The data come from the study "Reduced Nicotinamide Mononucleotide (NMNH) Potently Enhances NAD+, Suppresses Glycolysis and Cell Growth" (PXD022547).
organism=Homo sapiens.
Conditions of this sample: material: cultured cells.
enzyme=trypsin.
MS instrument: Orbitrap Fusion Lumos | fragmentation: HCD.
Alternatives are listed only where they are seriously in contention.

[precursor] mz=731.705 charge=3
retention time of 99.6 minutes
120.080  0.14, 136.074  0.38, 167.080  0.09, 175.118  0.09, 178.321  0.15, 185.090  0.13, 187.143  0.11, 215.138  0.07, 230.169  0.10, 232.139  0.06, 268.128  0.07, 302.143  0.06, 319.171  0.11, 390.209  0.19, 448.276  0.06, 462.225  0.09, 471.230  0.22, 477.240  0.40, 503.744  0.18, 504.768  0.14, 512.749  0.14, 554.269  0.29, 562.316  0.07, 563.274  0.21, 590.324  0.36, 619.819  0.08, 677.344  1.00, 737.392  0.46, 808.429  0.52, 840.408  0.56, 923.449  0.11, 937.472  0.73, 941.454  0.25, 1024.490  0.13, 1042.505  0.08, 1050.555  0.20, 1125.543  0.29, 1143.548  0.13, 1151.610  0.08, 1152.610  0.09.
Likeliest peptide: [TMT6plex]-FAGGDYTTTIEAFISASGR
Conf.: firm
Calculated mass: 2192.0953 Da
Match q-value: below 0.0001
Precursor neutral mass: 2192.093 Da
Order not fixed by the main ion series: F1-A2
Annotation:
* 677.344 = b5
* 937.472 = y9
* 840.408 = b6
* 808.429 = y8
* 737.392 = y7
* 477.240 = y5
* 136.074 = immonium Y
* 590.324 = y6
* 1125.543 = b9-H2O
* 941.454 = b7
* 1050.555 = y10
* 390.209 = y4
* 120.080 = immonium F
* 1143.548 = b9
* 1024.490 = b8-H2O
* 319.171 = y3
* 923.449 = b7-H2O
* 187.143 = TI-CO internal
* 230.169 = whole tag
* 1152.610 = y11+i
* 175.118 = y1
* 1042.505 = b8
* 1151.610 = y11
* 215.138 = TI internal
* 562.316 = b4
* 232.139 = y2
* 448.276 = b2
* 302.143 = y3-NH3